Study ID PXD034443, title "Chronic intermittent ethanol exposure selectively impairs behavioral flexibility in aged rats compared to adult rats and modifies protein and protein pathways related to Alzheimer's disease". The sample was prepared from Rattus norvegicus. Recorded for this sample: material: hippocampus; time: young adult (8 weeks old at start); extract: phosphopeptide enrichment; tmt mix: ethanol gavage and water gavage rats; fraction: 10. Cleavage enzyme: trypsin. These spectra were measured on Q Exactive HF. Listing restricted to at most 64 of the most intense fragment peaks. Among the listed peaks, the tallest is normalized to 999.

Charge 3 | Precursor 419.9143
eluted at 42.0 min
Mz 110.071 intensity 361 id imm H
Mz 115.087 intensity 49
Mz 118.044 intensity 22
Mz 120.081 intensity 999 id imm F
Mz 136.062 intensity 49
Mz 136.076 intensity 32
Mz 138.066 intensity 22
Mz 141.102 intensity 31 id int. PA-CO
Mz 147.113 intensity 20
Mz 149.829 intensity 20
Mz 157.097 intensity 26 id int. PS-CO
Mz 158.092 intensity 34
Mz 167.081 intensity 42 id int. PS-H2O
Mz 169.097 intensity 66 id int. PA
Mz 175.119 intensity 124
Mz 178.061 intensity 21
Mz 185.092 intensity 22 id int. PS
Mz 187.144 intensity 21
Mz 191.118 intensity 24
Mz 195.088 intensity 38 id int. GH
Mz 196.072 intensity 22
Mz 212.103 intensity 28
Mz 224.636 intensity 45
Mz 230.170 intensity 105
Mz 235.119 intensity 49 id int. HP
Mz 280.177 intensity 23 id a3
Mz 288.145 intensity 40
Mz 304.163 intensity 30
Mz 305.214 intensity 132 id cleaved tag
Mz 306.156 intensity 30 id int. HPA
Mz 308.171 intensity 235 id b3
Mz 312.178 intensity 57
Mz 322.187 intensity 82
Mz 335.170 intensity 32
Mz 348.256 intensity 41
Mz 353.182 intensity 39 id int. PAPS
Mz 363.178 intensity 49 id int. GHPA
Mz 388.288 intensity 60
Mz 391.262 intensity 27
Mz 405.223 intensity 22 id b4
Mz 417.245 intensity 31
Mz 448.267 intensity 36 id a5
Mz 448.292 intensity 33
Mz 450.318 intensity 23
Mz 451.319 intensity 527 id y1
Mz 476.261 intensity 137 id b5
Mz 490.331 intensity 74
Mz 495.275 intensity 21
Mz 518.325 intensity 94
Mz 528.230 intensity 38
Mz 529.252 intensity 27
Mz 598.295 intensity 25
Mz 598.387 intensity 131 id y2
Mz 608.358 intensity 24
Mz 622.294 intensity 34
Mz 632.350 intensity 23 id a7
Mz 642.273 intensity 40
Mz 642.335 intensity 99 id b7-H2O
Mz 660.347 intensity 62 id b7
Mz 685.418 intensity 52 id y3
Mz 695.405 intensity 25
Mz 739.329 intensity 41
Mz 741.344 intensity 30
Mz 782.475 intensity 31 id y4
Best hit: IGHPAPSFK[TMTpro]
Assignment confidence: 99%
Other candidates: n/a
PTMs: a TMTpro tag on K9
Chemical formula: C53[13C]7H93N13[15N]2O14
Theoretical neutral mass: 1256.7202 Da
Precursor error: +0.7 ppm
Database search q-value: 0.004
Neutral mass: 1256.721 Da